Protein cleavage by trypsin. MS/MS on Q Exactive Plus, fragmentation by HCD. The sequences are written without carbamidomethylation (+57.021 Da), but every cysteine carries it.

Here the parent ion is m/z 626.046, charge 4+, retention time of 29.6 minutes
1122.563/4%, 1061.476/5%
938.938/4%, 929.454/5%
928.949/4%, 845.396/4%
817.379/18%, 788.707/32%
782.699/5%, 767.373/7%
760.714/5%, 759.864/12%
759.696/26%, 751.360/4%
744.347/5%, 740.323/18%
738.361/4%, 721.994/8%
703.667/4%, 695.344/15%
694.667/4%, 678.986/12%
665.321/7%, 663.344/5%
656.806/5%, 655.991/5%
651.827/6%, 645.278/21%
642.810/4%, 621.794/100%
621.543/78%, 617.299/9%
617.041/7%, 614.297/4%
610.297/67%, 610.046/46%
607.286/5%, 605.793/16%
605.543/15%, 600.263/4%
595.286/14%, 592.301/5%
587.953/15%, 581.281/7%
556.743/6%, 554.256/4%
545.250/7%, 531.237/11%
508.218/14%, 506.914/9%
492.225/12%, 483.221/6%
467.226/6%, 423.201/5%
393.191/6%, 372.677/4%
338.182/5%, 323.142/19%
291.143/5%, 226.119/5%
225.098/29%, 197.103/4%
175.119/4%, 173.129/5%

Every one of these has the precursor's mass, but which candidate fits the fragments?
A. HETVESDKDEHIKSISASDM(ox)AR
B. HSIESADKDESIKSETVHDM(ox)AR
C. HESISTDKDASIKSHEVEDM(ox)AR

B; HSIESADKDESIKSETVHDM(ox)AR. Matched b and y ions per candidate: 9 for A, 36 for B and 11 for C.

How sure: almost certain
Assignments:
| m/z | ion |
|---|---|
| 175.119 | y1 |
| 225.098 | b2 |
| 291.143 | y5-CH4SO++ |
| 323.142 | y5++ |
| 338.182 | b3 |
| 372.677 | y6++ |
| 393.191 | y3 |
| 423.201 | y7++ |
| 467.226 | b4 |
| 483.221 | b9-H2O++ |
| 492.225 | b9++ |
| 506.914 | y13+++ |
| 508.218 | y4 |
| 531.237 | y9++ |
| 545.250 | y14+++ |
| 554.256 | b5 |
| 556.743 | b10++ |
| 581.281 | y5-CH4SO |
| 587.953 | y15+++ |
| 595.286 | y10++ |
| 600.263 | b11++ |
| 607.286 | b6-H2O |
| 610.046 | prec-CH4SO++++ |
| 610.297 | prec-CH4SO++++ 13C |
| 621.543 | prec-H2O++++ |
| 621.794 | prec-NH3++++ |
| 645.278 | y5 |
| 651.827 | y11++ |
| 656.806 | b12++ |
| 663.344 | y12-CH4SO++ |
| 665.321 | b18+++ |
| 678.986 | y18+++ |
| 695.344 | y12++ |
| 703.667 | b19+++ |
| 721.994 | y19+++ |
| 740.323 | b7 |
| 744.347 | y6 |
| 759.696 | y20+++ |
| 759.864 | y13++ |
| 788.707 | y21+++ |
| 817.379 | y14++ |
| 845.396 | y7 |
| 928.949 | b17++ |
| 929.454 | b17++ 13C |
| 938.938 | y16++ |
| 1061.476 | y9 |